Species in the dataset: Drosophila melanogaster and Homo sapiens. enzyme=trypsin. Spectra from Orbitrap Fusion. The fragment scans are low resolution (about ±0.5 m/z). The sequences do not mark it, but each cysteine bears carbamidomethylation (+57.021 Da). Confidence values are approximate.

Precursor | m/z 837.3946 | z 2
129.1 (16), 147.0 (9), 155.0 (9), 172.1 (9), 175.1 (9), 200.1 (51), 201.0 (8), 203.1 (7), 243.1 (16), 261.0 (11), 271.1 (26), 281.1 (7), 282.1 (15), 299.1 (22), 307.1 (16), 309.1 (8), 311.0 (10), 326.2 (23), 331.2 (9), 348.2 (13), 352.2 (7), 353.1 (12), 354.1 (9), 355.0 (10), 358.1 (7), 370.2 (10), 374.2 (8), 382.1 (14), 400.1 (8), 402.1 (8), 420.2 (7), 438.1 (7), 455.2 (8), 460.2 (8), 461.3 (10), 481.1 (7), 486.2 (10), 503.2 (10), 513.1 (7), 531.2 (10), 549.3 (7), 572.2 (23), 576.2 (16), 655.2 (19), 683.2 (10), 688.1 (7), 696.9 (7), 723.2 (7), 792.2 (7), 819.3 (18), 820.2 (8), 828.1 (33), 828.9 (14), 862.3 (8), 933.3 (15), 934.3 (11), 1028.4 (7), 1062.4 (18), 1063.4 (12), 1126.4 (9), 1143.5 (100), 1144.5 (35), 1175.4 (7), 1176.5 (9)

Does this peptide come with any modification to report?
No reportable modification.

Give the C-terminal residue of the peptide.
The residue is lysine (K).

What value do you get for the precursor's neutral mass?
Using (m/z − 1.00728) × 2, the mass is 1672.775 Da.

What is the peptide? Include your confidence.
AGAAMEPNINEDLSNK 0.99

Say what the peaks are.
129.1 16 b2 or y1-H2O
147.0 9 y1
155.0 9 ?
172.1 9 a3
175.1 9 ?
200.1 51 b3
201.0 8 ?
203.1 7 ?
243.1 16 a4 or y2-H2O
261.0 11 y2
271.1 26 b4
281.1 7 ?
282.1 15 ?
299.1 22 ?
307.1 16 ?
309.1 8 ?
311.0 10 ?
326.2 23 ?
331.2 9 y3-NH3
348.2 13 y3
352.2 7 ?
353.1 12 ?
354.1 9 ?
355.0 10 ?
358.1 7 ?
370.2 10 ?
374.2 8 a5
382.1 14 ?
400.1 8 ?
402.1 8 b5
420.2 7 ?
438.1 7 ?
455.2 8 ?
460.2 8 ?
461.3 10 y4
481.1 7 ?
486.2 10 ?
503.2 10 a6
513.1 7 b6-H2O
531.2 10 b6
549.3 7 ?
572.2 23 y10^2
576.2 16 y5
655.2 19 ?
683.2 10 ?
688.1 7 ?
696.9 7 ?
723.2 7 ?
792.2 7 ?
819.3 18 y7
820.2 8 y7 13C
828.1 33 prec-H2O^2
828.9 14 ?
862.3 8 ?
933.3 15 ?
934.3 11 ?
1028.4 7 y9-H2O
1062.4 18 ?
1063.4 12 ?
1126.4 9 y10-NH3
1143.5 100 y10
1144.5 35 y10 13C
1175.4 7 ?
1176.5 9 ?

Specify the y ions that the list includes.
y1, y2, y3, y4, y5, y7 and y10.

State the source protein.
Transcription factor HNF-4 homolog (Hnf4, P49866, Drosophila melanogaster), residues 252 to 267.

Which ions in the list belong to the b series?
b3, b4, b5 and b6.